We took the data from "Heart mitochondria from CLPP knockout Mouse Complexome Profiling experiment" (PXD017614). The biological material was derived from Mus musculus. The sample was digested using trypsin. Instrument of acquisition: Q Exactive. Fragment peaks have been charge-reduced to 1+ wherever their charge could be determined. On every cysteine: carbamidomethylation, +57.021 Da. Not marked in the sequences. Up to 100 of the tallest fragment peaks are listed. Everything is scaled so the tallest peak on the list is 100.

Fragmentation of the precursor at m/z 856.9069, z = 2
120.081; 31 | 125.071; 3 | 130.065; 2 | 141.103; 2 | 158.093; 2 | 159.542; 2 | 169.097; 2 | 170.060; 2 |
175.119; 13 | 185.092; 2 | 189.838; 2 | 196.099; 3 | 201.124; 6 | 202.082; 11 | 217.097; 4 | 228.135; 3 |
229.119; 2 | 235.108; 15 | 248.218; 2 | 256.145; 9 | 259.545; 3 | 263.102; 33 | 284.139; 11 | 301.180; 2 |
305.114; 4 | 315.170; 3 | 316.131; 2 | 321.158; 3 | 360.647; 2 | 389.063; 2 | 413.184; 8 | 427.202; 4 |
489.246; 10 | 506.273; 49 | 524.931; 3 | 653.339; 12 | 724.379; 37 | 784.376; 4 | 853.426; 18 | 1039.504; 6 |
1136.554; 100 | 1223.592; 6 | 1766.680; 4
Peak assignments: 175.119 y1, 506.273 y4, 653.339 y5, 724.379 y6, 853.426 y7, 1039.504 y8, 1136.554 y9, 1223.592 y10, 263.102 b2, 158.093 y1-NH3, 321.158 y2-NH3, 489.246 y4-NH3, 235.108 a2, 141.103 PA-CO internal, 169.097 PA internal, 185.092 SP internal, 201.124 DL-CO internal, 202.082 NS internal, 228.135 LN internal, 229.119 DL internal, 256.145 PW-CO internal, 284.139 PW internal, 316.131 WE internal, 413.184 PWE internal, 120.081 imm. F
Ranked matches:
1. FDLNSPWEAFPAYR | 0.99
Mods: none
Formula: C82H109N19O22
Calculated monoisotopic mass: 1711.7995 Da
Error: -0.1 ppm
Matched intensity: 89%
Cleavages seen: 9 of 13
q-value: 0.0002
From protein: NADH dehydrogenase [ubiquinone] iron-sulfur protein 3, mitochondrial (Ndufs3, Q9DCT2)
Location: 232-245
Protein's organism: Mus musculus
Neutral mass: 1711.799 Da